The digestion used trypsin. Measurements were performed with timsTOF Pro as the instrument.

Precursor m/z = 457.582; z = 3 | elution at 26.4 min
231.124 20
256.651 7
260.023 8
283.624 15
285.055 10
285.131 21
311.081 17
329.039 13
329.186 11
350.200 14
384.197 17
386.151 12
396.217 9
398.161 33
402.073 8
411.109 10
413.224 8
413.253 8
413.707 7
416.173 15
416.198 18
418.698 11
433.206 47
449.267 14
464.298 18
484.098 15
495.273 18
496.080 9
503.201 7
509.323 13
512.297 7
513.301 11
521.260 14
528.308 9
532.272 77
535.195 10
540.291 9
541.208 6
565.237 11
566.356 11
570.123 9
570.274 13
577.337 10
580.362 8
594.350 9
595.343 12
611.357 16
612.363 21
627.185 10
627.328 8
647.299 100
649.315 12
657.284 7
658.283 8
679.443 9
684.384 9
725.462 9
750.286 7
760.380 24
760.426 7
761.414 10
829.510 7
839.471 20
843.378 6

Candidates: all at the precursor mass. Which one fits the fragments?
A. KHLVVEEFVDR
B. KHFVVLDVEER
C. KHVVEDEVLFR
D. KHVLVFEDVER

B

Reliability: 0.98
Fragment assignments: 256.651 -> b4^2; 413.224 -> b3; 416.173 -> y3-NH3; 433.206 -> y3; 495.273 -> b4-NH3; 512.297 -> b4; 532.272 -> y4; 594.350 -> b5-NH3; 611.357 -> b5; 647.299 -> y5; 760.380 -> y6; 839.471 -> b7